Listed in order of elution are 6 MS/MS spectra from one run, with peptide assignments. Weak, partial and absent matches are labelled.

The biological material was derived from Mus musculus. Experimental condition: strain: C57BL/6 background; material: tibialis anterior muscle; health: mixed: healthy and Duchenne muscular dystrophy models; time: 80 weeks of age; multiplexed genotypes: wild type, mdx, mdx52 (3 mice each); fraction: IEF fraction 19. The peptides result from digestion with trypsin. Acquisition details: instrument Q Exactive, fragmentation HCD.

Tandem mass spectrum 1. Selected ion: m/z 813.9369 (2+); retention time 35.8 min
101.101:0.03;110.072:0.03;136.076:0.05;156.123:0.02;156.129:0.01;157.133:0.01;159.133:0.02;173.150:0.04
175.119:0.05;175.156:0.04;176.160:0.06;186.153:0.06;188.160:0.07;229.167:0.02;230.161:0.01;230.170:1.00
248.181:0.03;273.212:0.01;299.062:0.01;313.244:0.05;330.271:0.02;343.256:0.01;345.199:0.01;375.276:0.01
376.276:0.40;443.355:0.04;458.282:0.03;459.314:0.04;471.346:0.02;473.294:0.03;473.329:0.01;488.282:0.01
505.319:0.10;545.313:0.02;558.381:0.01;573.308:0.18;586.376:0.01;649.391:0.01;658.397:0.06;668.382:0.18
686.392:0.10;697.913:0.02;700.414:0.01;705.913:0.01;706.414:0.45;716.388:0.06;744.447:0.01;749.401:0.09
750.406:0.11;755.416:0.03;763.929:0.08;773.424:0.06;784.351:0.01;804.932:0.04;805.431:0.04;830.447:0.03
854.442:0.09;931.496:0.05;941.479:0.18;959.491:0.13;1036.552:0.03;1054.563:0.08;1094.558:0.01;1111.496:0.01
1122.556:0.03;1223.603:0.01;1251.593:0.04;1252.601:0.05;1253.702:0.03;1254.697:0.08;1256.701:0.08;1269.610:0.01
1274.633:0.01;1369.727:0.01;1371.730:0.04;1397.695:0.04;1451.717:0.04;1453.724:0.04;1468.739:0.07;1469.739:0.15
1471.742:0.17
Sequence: (+229.16)-DK(+100.02)LSGEYEK(+229.16)
Match confidence: highly likely
Lower-ranked matches: none
Explained intensity: 55%; Bond coverage: 8 of 8; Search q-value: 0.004; Residues the ladder does not order: none
Matched peaks:
- 376.276: y1 +K(+229.16)
- 505.319: y2 +E
- 668.382: y3 +Y
- 854.442: y5 +GE
- 941.479: y6 +S
- 1054.563: y7 +L
- 345.199: b1 +(+229.16)-D
- 573.308: b2 +K(+100.02)
- 686.392: b3 +L
- 773.424: b4 +S
- 830.447: b5 +G
- 959.491: b6 +E
- 1122.556: b7 +Y
- 1251.593: b8 +E
- 1036.552: y7-H2O
- 755.416: b4-H2O
- 545.313: a2
- 658.397: a3
- 931.496: a6
- 1094.558: a7
- 1223.603: a8
- 804.932: p-H2O++
- 136.076: immonium Y
- 230.170: intact tag
- 805.431: p-H2O++ 13C
- 1252.601: b8 13C

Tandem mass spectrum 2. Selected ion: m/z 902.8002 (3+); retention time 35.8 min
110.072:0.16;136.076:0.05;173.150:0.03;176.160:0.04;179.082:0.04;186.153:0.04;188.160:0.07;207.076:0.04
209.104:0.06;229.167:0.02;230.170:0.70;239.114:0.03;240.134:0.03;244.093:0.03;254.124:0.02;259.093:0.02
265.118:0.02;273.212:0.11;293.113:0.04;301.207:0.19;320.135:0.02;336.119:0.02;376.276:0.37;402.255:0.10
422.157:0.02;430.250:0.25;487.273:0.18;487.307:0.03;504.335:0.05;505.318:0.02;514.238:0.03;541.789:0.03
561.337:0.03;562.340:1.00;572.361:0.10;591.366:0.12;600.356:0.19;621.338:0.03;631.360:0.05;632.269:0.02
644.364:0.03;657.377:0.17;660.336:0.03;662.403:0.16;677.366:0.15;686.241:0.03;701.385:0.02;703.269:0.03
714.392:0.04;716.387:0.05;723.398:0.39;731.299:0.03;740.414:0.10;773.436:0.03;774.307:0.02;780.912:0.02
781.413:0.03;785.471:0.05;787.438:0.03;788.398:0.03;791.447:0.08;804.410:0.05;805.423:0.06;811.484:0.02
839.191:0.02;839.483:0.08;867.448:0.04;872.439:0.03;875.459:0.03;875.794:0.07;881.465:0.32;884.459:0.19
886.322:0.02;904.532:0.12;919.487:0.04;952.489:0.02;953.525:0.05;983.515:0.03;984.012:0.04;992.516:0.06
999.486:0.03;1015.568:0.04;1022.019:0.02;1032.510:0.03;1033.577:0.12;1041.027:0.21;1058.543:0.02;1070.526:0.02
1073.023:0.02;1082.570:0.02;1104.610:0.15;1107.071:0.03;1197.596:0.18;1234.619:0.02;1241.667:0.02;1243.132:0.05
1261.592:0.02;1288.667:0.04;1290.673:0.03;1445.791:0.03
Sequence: (+229.16)-AEGLGM(+15.99)VNEDGTVINRQN(+0.98)GEK(+229.16)
Match confidence: almost certain
Lower-ranked matches: none
Explained intensity: 62%; Bond coverage: 14 of 20; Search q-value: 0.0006; Residues the ladder does not order: V7-E9, G11-T12, V13-R16
Matched peaks:
- 376.276: y1 +K(+229.16)
- 505.318: y2 +E
- 562.340: y3 +G
- 677.366: y4 +N(+0.98)
- 805.423: y5 +Q
- 644.364: y9++
- 1445.791: y11 +GT
- 723.398: y11++
- 780.912: y12++ +D
- 301.207: b1 +(+229.16)-A
- 430.250: b2 +E
- 487.273: b3 +G
- 600.356: b4 +L
- 657.377: b5 +G
- 804.410: b6 +M(+15.99)
- 1261.592: b10
- 1073.023: b18++
- 487.307: y2-H2O
- 660.336: y4-NH3
- 788.398: y5-NH3
- 1058.543: y7-NH3
- 714.392: y11-H2O++
- 740.414: b6-CH4SO
- 839.483: b7-CH4SO
- 953.525: b8-CH4SO
- 1082.570: b9-CH4SO
- 1197.596: b10-CH4SO
- 273.212: a1
- 402.255: a2
- 572.361: a4
- 881.465: p-CH4SO+++
- 244.093: int. NE
- 514.238: int. NRQN(+0.98)
- 230.170: intact tag
- 781.413: y12++ 13C

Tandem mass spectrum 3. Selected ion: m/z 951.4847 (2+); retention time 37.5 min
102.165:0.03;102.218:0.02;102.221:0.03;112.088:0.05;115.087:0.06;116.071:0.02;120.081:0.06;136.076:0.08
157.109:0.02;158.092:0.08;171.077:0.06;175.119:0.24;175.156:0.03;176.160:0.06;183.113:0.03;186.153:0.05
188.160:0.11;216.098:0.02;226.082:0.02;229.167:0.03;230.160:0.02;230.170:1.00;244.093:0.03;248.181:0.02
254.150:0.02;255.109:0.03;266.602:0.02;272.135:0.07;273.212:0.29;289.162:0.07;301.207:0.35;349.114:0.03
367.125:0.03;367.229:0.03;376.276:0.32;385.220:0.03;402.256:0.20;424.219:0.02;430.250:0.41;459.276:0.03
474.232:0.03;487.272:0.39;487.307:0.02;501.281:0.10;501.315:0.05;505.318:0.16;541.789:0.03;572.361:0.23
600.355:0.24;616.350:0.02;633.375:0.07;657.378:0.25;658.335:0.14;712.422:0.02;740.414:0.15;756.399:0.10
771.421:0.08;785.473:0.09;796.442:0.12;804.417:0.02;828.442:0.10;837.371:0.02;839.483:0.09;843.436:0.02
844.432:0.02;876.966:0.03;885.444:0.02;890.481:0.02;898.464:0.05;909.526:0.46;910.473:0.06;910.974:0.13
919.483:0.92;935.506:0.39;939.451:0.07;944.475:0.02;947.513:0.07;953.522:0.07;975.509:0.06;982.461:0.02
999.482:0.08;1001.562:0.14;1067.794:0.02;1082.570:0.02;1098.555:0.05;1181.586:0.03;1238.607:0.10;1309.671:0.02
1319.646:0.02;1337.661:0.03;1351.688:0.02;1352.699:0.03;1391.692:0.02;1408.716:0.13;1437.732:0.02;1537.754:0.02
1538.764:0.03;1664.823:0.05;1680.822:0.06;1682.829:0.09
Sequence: (+229.16)-AEGLGM(+15.99)VNED(-18.01)GTVINR
Match confidence: more likely than not
Lower-ranked matches: (+229.16)-AEGLGM(+15.99)VNEDGT(-18.01)VINR (less likely)
These differ only in where the modification sits.
Matched peaks, taking the likeliest candidate:
- 175.119: y1 +R
- 289.162: y2 +N
- 501.315: y4 +VI
- 756.399: y7 +D(-18.01)GT
- 885.444: y8 +E
- 999.482: y9 +N
- 1098.555: y10 +V
- 301.207: b1 +(+229.16)-A
- 430.250: b2 +E
- 487.272: b3 +G
- 600.355: b4 +L
- 657.378: b5 +G
- 804.417: b6 +M(+15.99)
- 157.109: y1-H2O
- 158.092: y1-NH3
- 272.135: y2-NH3
- 385.220: y3-NH3
- 982.461: y9-NH3
- 1181.586: y11-CH4SO
- 1238.607: y12-CH4SO
- 1351.688: y13-CH4SO
- 1408.716: y14-CH4SO
- 1537.754: y15-CH4SO
- 740.414: b6-CH4SO
- 839.483: b7-CH4SO
- 953.522: b8-CH4SO
- 1082.570: b9-CH4SO
- 1337.661: b12-CH4SO
- 273.212: a1
- 402.256: a2
- 459.276: a3
- 572.361: a4
- 919.483: p-CH4SO++
- 112.088: immonium R-NH3
- 230.170: intact tag
- 1352.699: y13-CH4SO 13C
- 1538.764: y15-CH4SO 13C

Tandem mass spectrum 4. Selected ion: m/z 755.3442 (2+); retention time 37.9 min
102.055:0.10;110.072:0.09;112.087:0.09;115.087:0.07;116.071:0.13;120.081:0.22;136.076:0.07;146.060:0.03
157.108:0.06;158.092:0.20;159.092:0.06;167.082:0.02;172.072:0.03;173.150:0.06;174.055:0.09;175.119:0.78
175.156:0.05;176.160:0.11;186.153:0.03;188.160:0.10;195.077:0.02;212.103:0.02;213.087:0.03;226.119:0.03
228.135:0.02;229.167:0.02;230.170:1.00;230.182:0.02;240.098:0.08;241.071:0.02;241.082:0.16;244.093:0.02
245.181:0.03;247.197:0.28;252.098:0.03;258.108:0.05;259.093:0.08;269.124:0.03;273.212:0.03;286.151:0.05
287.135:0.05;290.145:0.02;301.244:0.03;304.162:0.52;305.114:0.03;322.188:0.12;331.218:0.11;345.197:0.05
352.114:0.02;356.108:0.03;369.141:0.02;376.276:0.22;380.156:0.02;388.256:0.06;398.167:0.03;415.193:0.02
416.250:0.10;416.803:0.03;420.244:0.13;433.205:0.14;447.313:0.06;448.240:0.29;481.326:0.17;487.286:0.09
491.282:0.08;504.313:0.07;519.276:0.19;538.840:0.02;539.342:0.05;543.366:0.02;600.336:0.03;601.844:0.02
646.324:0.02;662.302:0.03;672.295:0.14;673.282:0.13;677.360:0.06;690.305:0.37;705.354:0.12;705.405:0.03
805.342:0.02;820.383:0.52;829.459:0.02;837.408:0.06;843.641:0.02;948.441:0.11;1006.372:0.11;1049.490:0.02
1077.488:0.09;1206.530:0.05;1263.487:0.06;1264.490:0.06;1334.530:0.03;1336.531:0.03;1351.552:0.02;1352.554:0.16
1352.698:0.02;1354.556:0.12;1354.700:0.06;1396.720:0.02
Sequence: (+229.16)-W(+31.99)AWDQEEER
Match confidence: about even
Lower-ranked matches: (+229.16)-WAW(+31.99)DQEEER (about even)
These differ only in where the modification sits.
Matched peaks, taking the likeliest candidate:
- 175.119: y1 +R
- 304.162: y2 +E
- 433.205: y3 +E
- 690.305: y5 +QE
- 448.240: b1 +(+229.16)-W(+31.99)
- 519.276: b2 +A
- 705.354: b3 +W
- 820.383: b4 +D
- 948.441: b5 +Q
- 1077.488: b6 +E
- 1206.530: b7 +E
- 157.108: y1-H2O
- 158.092: y1-NH3
- 286.151: y2-H2O
- 287.135: y2-NH3
- 415.193: y3-H2O
- 672.295: y5-H2O
- 673.282: y5-NH3
- 420.244: a1
- 491.282: a2
- 677.360: a3
- 1049.490: a6
- 240.098: int. QE-H2O
- 241.082: int. EE-H2O
- 244.093: int. DQ
- 258.108: int. QE
- 259.093: int. EE
- 102.055: immonium E
- 112.087: immonium R-NH3
- 159.092: immonium W
- 230.170: intact tag

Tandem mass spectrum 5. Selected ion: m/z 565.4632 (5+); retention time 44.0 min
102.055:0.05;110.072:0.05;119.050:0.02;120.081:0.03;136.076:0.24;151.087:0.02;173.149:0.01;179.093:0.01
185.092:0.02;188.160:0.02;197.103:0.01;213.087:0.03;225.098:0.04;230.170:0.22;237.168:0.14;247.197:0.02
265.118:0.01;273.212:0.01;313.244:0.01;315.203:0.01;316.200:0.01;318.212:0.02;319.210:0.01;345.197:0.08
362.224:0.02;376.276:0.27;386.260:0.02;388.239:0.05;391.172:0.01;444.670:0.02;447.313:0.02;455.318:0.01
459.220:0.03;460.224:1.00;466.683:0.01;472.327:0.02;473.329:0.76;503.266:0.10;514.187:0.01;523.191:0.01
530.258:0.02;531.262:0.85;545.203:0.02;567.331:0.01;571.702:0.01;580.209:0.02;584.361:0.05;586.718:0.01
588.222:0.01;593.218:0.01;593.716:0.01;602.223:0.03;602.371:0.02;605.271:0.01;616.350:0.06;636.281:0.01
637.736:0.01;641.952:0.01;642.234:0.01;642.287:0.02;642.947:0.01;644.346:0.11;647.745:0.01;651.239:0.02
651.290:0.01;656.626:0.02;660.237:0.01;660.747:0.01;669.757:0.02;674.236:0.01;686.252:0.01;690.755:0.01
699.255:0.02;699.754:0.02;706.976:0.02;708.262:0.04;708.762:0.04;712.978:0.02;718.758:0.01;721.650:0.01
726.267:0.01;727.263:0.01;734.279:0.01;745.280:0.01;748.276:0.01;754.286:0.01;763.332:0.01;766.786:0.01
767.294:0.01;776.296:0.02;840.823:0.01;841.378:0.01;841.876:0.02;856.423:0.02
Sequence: (+229.16)-DDALPDSHSAQTFYENYEPK(+229.16) + a calcium ion in place of two protons (+37.947 Da) (site open)
Match confidence: about even
Lower-ranked matches: none
Matched peaks:
- 376.276: y1 +K(+229.16)
- 473.329: y2 +P
- 237.168: y2++
- 602.371: y3 +E
- 605.271: y7++
- 656.626: y14+++
- 345.197: b1 +(+229.16)-D
- 460.224: b2 +D
- 531.262: b3 +A
- 644.346: b4 +L
- 856.423: b6 +PD
- 455.318: y2-H2O
- 584.361: y3-H2O
- 503.266: a3
- 616.350: a4
- 185.092: int. PD-CO
- 197.103: int. SH-CO
- 213.087: int. PD
- 225.098: int. SH
- 102.055: immonium E
- 110.072: immonium H
- 120.081: immonium F
- 136.076: immonium Y
- 230.170: intact tag

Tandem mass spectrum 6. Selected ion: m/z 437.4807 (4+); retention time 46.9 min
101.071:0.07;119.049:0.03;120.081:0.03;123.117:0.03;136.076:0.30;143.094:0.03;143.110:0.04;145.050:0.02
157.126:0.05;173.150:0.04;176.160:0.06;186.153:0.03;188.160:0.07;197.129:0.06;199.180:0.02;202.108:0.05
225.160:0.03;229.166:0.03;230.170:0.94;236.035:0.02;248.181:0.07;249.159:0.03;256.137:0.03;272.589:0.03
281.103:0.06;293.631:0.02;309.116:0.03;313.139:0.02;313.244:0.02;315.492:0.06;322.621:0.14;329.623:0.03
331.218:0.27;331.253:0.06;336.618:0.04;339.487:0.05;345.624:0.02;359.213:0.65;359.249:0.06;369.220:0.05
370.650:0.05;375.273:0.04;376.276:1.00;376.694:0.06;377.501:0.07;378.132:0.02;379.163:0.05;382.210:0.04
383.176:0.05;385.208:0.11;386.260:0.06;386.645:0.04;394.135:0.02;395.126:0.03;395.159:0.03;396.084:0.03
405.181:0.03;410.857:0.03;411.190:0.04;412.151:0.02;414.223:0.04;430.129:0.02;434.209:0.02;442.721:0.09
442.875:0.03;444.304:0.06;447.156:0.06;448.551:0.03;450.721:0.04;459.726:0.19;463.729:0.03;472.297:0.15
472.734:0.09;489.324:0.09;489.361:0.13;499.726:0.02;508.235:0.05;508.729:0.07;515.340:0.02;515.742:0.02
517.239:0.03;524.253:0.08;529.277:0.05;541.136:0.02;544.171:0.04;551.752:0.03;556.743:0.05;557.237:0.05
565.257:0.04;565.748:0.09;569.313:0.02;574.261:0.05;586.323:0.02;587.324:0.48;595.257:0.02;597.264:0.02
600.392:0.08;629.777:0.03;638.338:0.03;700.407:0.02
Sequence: (+229.16)-ELDLYDNQIK(+229.16) with a calcium ion in place of two protons (+37.947 Da) (unlocalised)
Match confidence: highly likely
Lower-ranked matches: none
Matched peaks:
- 376.276: y1 +K(+229.16)
- 489.361: y2 +I
- 442.721: y5++ +D(+37.95)NQ
- 524.253: y6++ +Y
- 359.213: b1 +(+229.16)-E
- 472.297: b2 +L
- 587.324: b3 +D
- 700.407: b4 +L
- 359.249: y1-NH3
- 600.392: y3-NH3
- 434.209: y5-NH3++
- 515.742: y6-NH3++
- 569.313: b3-H2O
- 331.218: a1
- 444.304: a2
- 396.084: int. D(+37.95)NQ
- 430.129: int. LYD(+37.95)
- 544.171: int. LYD(+37.95)N
- 101.071: immonium Q
- 136.076: immonium Y
- 230.170: intact tag